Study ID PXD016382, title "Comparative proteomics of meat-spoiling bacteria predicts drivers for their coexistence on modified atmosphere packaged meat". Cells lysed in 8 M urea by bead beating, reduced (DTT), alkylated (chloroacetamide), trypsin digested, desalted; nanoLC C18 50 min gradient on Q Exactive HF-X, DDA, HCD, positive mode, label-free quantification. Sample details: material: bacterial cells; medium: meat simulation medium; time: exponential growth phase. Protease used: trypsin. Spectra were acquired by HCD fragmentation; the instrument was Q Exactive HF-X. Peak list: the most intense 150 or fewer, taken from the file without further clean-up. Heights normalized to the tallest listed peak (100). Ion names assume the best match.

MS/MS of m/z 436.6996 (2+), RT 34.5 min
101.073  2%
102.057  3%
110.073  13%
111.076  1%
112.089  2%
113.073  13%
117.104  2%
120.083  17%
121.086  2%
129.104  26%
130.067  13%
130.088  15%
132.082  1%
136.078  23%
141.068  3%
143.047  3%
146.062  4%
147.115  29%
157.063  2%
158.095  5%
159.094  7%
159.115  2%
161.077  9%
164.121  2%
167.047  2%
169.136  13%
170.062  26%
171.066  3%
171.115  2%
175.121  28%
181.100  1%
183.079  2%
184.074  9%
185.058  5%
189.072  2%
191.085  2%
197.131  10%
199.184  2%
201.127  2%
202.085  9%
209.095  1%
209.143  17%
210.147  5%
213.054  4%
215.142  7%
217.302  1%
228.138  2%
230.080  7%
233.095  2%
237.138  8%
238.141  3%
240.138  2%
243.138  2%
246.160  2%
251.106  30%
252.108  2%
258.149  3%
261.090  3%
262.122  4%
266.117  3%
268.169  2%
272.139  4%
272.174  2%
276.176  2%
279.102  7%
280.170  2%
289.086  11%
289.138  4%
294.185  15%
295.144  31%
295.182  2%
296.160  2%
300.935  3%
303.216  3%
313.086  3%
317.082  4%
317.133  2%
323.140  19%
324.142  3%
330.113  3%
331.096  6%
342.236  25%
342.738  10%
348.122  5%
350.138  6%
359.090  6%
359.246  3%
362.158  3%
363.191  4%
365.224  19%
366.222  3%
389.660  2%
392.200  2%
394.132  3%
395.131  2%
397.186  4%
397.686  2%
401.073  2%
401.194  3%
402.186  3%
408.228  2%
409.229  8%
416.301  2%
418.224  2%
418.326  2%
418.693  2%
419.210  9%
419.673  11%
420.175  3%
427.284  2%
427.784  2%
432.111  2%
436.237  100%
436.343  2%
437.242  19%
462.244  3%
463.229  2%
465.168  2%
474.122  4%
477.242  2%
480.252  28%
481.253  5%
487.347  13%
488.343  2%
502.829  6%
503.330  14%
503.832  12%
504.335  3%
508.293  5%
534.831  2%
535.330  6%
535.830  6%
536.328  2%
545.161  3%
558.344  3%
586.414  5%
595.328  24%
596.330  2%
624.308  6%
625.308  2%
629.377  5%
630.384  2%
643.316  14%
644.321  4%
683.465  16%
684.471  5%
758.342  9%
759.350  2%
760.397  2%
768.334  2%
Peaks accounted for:
147.115: y1
480.252: y4
129.104: y1-H2O
136.078: imm Y
365.224: y3
120.083: imm F
294.185: y2
130.088: y1-NH3
643.316: y5
202.085: a2
758.342: y6
230.080: b2
350.138: internal-YDA
481.253: y4 isotope
213.054: b2-NH3
644.321: y5 isotope
462.244: y4-H2O
394.132: internal-DYD
465.168: internal-DYDA
759.350: y6 isotope
463.229: y4-NH3
121.086: imm F isotope
276.176: y2-H2O
Ranking:
  NDYDAFK - very strong, 99%
Elemental formula: C39H53N9O14
Theoretical neutral mass: 871.3712 Da
Error: +15.4 ppm
Backbone bonds with an ion: 6 of 6
Order taken from the database: none